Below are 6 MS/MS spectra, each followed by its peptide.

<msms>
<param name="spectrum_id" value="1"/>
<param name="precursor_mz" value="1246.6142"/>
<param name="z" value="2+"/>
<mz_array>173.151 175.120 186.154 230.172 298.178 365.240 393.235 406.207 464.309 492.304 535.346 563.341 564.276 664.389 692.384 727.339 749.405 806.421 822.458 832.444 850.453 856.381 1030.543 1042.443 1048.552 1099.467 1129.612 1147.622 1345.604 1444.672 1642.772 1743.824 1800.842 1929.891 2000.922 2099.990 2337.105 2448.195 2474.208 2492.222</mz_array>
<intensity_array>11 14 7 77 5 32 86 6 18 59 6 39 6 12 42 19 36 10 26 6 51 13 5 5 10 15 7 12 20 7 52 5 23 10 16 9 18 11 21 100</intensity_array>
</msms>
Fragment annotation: 175.12 (y1+) | 406.21 (y4+) | 564.28 (y6+) | 727.34 (y7+) | 856.38 (y8+) | 1042.44 (y10+) | 1099.47 (y11+) | 1345.60 (y13+) | 1444.67 (y14+) | 1642.77 (y16+) | 1743.82 (y17+) | 1800.84 (y18+) | 1929.89 (y19+) | 2000.92 (y20+) | 2099.99 (y21+) | 393.24 (b1+) | 492.30 (b2+) | 563.34 (b3+) | 692.38 (b4+) | 749.41 (b5+) | 850.45 (b6+) | 1048.55 (b8+) | 1147.62 (b9+) | 832.44 (b6-H2O+) | 1030.54 (b8-H2O+) | 1129.61 (b9-H2O+) | 365.24 (a1+) | 464.31 (a2+) | 535.35 (a3+) | 664.39 (a4+) | 822.46 (a6+) | 2492.22 (precursor+) | 298.18 (internal PTV) | 230.17 (cleaved tag)
Candidate peptides:
1. (+229.16)-YVAEGTPTVVFGGEEYGTGSSR, 99%
Explained intensity: 92%

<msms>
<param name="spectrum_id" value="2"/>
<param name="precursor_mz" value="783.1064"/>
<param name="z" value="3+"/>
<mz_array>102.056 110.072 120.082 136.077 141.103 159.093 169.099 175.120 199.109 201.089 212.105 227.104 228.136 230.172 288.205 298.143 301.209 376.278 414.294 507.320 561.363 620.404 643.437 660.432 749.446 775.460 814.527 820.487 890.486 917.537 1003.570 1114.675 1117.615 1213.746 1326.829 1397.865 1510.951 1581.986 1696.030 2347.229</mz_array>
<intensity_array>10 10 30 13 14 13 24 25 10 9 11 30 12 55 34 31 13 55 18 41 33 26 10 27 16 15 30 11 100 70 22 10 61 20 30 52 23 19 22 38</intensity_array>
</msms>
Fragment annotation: 376.28 (y1+) | 507.32 (y2+) | 620.40 (y3+) | 749.45 (y4+) | 820.49 (y5+) | 917.54 (y6+) | 301.21 (b1+) | 414.29 (b2+) | 561.36 (b3+) | 660.43 (b4+) | 775.46 (b5+) | 890.49 (b6+) | 1003.57 (b7+) | 1117.62 (b8+) | 141.10 (internal PA-CO) | 169.10 (internal PA) | 199.11 (internal EP-CO) | 201.09 (internal AE) | 227.10 (internal EP) | 228.14 (internal IN) | 298.14 (internal AEP) | 102.06 (imm(E)) | 120.08 (imm(F)) | 230.17 (cleaved tag)
Candidate peptides:
1. (+229.16)-ALFVDDINIAEPAEIMK(+229.16), 99%
Explained intensity: 67%

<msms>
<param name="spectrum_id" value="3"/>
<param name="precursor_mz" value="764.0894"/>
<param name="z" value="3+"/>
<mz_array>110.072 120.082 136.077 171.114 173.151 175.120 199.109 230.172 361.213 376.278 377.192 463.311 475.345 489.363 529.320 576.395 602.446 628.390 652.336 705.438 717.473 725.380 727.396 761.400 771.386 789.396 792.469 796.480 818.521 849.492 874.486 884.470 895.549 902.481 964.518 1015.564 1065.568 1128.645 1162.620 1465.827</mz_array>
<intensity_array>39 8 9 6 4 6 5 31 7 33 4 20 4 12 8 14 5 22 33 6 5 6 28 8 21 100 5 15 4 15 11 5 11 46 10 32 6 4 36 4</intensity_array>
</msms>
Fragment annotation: 376.28 (y1+) | 463.31 (y2+) | 576.40 (y3+) | 705.44 (y4+) | 792.47 (y5+) | 849.49 (y6+) | 964.52 (y7+) | 1065.57 (y8+) | 1162.62 (y9+) | 652.34 (b3+) | 789.40 (b4+) | 902.48 (b5+) | 1015.56 (b6+) | 1128.65 (b7+) | 771.39 (b4-H2O+) | 884.47 (b5-H2O+) | 761.40 (a4+) | 874.49 (a5+) | 171.11 (internal PT-CO) | 199.11 (internal PT) | 110.07 (imm(H)) | 120.08 (imm(F)) | 230.17 (cleaved tag)
Candidate peptides:
1. (+229.16)-M(+15.99)FQHILLPTDGSELSK(+229.16), 99%
Explained intensity: 76%

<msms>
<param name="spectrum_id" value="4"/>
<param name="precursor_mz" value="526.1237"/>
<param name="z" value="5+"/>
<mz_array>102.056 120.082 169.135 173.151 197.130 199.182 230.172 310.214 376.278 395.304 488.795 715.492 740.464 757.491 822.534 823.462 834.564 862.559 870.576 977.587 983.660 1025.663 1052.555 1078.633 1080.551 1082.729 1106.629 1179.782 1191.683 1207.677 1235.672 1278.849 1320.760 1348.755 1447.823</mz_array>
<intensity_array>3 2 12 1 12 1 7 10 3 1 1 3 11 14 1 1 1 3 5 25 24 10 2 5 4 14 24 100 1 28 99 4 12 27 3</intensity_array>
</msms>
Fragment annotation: 376.28 (y1+) | 757.49 (y4+) | 870.58 (y5+) | 983.66 (y6+) | 1082.73 (y7+) | 1179.78 (y8+) | 1278.85 (y9+) | 715.49 (b3+) | 862.56 (b4+) | 977.59 (b5+) | 1106.63 (b6+) | 1235.67 (b7+) | 1348.76 (b8+) | 1447.82 (b9+) | 740.46 (y4-NH3+) | 834.56 (a4+) | 1078.63 (a6+) | 1207.68 (a7+) | 1320.76 (a8+) | 169.14 (internal VP-CO) | 197.13 (internal VP) | 310.21 (internal IVP) | 102.06 (imm(E)) | 120.08 (imm(F)) | 230.17 (cleaved tag)
Candidate peptides:
1. (+229.16)-AGK(+229.16)FDEEIVPVLIPQRK(+229.16), 99%
Explained intensity: 95%

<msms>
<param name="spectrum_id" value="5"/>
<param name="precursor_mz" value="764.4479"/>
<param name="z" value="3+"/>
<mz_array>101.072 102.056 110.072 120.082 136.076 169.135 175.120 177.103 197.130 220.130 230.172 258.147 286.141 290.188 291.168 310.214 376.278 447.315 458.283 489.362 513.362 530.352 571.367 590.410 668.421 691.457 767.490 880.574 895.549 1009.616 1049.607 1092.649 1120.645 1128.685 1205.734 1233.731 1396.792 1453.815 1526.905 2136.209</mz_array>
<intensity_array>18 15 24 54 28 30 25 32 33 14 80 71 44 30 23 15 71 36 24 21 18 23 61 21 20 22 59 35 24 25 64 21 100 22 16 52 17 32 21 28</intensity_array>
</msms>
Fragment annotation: 376.28 (y1+) | 489.36 (y2+) | 590.41 (y3+) | 691.46 (y4+) | 895.55 (y6+) | 1049.61 (b5+) | 1120.65 (b6+) | 1233.73 (b7+) | 1396.79 (b8+) | 1453.82 (b9+) | 1092.65 (a6+) | 1205.73 (a7+) | 102.06 (imm(E)) | 120.08 (imm(F)) | 136.08 (imm(Y)) | 230.17 (cleaved tag)
Candidate peptides:
1. (+229.16)-EK(+229.16)GFEALYGFTTLK(+229.16), 99%
Explained intensity: 47%

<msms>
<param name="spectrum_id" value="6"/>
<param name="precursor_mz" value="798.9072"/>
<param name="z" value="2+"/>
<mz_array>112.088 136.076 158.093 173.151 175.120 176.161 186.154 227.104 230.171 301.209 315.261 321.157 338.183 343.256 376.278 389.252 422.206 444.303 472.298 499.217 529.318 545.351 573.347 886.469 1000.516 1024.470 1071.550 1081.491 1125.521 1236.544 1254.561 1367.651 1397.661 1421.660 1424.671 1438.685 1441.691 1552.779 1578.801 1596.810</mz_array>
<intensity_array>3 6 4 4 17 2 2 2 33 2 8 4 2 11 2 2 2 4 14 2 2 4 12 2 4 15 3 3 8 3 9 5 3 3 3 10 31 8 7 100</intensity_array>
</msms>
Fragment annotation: 175.12 (y1+) | 338.18 (y2+) | 1024.47 (y9+) | 1125.52 (y10+) | 1254.56 (y11+) | 343.26 (b1+) | 472.30 (b2+) | 573.35 (b3+) | 886.47 (b6+) | 1000.52 (b7+) | 1071.55 (b8+) | 158.09 (y1-NH3+) | 321.16 (y2-NH3+) | 422.21 (y3-NH3+) | 1236.54 (y11-H2O+) | 315.26 (a1+) | 444.30 (a2+) | 545.35 (a3+) | 1596.81 (precursor+) | 499.22 (internal PESNA) | 112.09 (imm(R-NH3)) | 136.08 (imm(Y)) | 230.17 (cleaved tag)
Candidate peptides:
1. (+229.16)-LETPESNASTYR, 99%
Explained intensity: 75%

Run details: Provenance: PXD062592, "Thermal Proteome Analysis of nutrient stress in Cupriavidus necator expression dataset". Derived from Cupriavidus necator H16. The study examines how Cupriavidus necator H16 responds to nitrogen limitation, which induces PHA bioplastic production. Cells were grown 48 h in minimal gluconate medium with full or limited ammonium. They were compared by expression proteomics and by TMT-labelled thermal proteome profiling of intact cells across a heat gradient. Proteolysis: trypsin. Analysis was carried out on Q Exactive. Charge deconvolution was applied to those fragments whose charge was readable.